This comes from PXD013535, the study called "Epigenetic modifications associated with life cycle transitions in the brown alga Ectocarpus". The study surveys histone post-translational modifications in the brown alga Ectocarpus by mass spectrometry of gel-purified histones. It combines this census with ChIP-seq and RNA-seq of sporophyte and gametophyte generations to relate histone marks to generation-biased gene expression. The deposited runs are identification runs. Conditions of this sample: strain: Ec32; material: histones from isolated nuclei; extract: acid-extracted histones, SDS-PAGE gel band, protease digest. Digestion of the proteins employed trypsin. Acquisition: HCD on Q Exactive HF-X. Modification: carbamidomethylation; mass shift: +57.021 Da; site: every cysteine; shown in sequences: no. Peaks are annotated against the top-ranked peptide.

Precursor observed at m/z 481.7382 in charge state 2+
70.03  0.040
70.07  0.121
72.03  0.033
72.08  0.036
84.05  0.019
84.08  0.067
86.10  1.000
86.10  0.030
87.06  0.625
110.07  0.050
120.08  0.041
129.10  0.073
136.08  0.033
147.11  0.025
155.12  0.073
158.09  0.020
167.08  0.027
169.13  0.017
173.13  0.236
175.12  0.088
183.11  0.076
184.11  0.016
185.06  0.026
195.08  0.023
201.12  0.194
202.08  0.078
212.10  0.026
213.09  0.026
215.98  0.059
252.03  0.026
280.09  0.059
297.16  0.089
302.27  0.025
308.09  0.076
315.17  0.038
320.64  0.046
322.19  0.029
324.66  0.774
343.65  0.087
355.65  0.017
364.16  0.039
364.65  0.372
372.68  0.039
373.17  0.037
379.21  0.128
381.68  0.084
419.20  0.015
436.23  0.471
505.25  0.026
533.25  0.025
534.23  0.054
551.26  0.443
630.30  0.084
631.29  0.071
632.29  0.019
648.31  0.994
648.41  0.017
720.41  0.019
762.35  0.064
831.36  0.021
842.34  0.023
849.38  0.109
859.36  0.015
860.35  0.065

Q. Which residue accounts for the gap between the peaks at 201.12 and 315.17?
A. The match is asparagine (N): gap 114.05, residue mass 114.04.

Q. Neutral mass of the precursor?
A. 961.462 Da. Working: subtract the proton mass 1.00728 from the m/z, then multiply by 2.

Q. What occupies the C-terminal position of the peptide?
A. Arginine, symbol R.

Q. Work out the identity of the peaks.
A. 175.12 -> y1+; 322.19 -> y2+; 379.21 -> y3+; 436.23 -> y4+; 551.26 -> y5+; 648.31 -> y6+; 324.66 -> y6++; 762.35 -> y7+; 381.68 -> y7++; 849.38 -> y8+; 201.12 -> b2+; 315.17 -> b3+; 158.09 -> y1-NH3+; 419.20 -> y4-NH3+; 534.23 -> y5-NH3+; 373.17 -> y7-NH3++; 183.11 -> b2-H2O+; 297.16 -> b3-H2O+; 173.13 -> a2+; 184.11 -> int. NP-CO; 202.08 -> int. SN; 212.10 -> int. NP; 213.09 -> int. PN(deam); 70.07 -> immonium P; 86.10 -> immonium L/I; 87.06 -> immonium N; 120.08 -> immonium F

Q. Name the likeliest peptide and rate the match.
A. LSNPN(deam)GGFR
Confidence in the match: 99%

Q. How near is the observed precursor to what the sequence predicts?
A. Calculated m/z: 481.7381; error: +0.1 ppm.

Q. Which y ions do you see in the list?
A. y1, y2, y3, y4, y5, y6, y7 and y8.